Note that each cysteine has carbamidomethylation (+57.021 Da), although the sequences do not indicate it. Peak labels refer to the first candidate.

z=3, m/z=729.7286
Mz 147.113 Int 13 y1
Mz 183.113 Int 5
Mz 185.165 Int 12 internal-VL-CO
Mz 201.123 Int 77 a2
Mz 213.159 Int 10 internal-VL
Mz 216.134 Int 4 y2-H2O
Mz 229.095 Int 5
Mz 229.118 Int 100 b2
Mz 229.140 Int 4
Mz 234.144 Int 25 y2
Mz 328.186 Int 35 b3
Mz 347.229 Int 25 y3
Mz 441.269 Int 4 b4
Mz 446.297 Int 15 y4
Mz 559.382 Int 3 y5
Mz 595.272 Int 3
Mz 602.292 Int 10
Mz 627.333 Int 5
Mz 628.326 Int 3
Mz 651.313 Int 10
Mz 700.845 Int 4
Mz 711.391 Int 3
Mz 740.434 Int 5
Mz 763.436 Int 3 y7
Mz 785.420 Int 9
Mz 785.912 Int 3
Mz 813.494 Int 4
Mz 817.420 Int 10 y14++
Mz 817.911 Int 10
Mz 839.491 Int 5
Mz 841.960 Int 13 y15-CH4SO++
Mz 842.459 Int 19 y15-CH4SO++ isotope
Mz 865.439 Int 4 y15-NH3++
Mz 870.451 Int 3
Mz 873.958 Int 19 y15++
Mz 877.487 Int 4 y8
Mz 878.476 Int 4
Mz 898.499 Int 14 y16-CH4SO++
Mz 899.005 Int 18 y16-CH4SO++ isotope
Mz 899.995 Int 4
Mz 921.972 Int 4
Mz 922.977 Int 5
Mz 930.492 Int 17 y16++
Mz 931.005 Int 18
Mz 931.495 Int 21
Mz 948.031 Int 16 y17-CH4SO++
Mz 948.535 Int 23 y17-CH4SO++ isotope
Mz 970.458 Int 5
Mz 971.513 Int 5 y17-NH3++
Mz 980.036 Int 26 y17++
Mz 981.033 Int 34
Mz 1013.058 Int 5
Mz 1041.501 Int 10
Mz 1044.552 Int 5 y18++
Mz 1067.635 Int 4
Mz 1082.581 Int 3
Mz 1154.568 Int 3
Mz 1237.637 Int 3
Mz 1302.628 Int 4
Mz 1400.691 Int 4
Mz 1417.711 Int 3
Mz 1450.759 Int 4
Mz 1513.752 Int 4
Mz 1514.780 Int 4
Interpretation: VEVLIDRIENENGM(ox)IVLSK (very strong, 99%)
Modifications: oxidation on M14; Precursor error: +1.1 ppm; Bonds covered: 12 of 18; Observed mass: 2186.164 Da; Order not shown by the fragments: D6-E11, G13-M14

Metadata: Experimental condition: organism: Bdellovibrio bacteriovorus; material: cells; extract: whole cell extract; method: Q Exactive, HCD, 120 min gradient. Digestion protease: trypsin. Fragmentation method: HCD.